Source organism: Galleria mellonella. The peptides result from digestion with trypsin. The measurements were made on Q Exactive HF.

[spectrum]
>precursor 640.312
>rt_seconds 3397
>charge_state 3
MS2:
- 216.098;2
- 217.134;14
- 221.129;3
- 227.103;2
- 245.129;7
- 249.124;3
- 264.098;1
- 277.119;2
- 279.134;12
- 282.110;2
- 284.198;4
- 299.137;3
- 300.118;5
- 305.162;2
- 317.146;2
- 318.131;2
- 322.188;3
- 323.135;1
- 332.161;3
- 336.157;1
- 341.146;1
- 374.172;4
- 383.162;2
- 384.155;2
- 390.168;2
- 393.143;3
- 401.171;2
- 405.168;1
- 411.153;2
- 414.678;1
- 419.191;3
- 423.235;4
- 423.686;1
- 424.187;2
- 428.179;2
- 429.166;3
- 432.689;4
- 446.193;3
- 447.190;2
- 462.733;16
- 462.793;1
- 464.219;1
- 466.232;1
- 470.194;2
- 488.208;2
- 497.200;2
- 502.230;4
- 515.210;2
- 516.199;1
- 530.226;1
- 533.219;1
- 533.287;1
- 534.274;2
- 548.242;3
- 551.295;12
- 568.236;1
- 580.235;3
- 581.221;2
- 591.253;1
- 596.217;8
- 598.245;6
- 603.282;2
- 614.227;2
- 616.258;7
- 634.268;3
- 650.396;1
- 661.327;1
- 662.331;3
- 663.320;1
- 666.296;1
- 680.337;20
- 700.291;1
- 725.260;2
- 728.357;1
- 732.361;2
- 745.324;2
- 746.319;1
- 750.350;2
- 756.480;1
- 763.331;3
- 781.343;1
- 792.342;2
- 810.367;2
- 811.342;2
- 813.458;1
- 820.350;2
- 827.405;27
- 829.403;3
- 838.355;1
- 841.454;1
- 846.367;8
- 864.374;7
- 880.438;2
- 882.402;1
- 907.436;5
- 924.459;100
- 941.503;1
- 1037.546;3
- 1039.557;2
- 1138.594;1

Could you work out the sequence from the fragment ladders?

The precursor has m/z 640.312 and charge 3+, which gives a neutral mass of 1917.914 Da.

y-ion series, C-terminus onward, starting at 19.018 (water plus a proton):
y2 322.188: +303.170 = a gap, perhaps F + R
y3 423.235: +101.047 = T
y4 551.295: +128.060 = Q
y5 680.337: +129.042 = E
y6 827.405: +147.068 = F
y7 924.459: +97.054 = P
y8 1037.546: +113.087 = L/I
y9 1138.594: +101.048 = T
Gap from the last y ion to MH+: 780.33 = a stretch that the mass alone does not identify

From the N-terminus, the b series, with one proton (1.007) as its origin:
b2 216.098: +215.091 = a gap, perhaps N + T, or Q + S
b3 317.146: +101.048 = T
b4 446.193: +129.047 = E
b5 533.219: +87.026 = S
b6 634.268: +101.049 = T
b7 781.343: +147.075 = F

So far the sequence reads [215.091]TESTFTLPFEQT[303.170], with masses in place of the unread parts. Each L may be isoleucine.

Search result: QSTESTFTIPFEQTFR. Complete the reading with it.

Gap 215.091 -> QS (215.091)
Gap 303.170 -> FR (303.170)
Its calculated mass is 1917.911 Da, and the precursor gives 1917.914.

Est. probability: 99%
Ion assignments:
322.19,y2 +FR
423.24,y3 +T
551.30,y4 +Q
680.34,y5 +E
827.41,y6 +F
924.46,y7 +P
462.73,y7(2+)
1037.55,y8 +I
1138.59,y9 +T
216.10,b2 +QS
317.15,b3 +T
446.19,b4 +E
533.22,b5 +S
634.27,b6 +T
781.34,b7 +F
305.16,y2-NH3
533.29,y4-H2O
662.33,y5-H2O
332.16,y5-NH3(2+)
907.44,y7-NH3
299.14,b3-H2O
300.12,b3-NH3
428.18,b4-H2O
429.17,b4-NH3
515.21,b5-H2O
516.20,b5-NH3
616.26,b6-H2O
763.33,b7-H2O
864.37,b8-H2O
217.13,PF-CO internal
221.13,TF-CO internal
245.13,PF internal
249.12,TF internal
277.12,FE internal
318.13,STE internal
336.16,STF internal
374.17,PFE internal
502.23,PFEQ internal
603.28,PFEQT internal
750.35,PFEQTF internal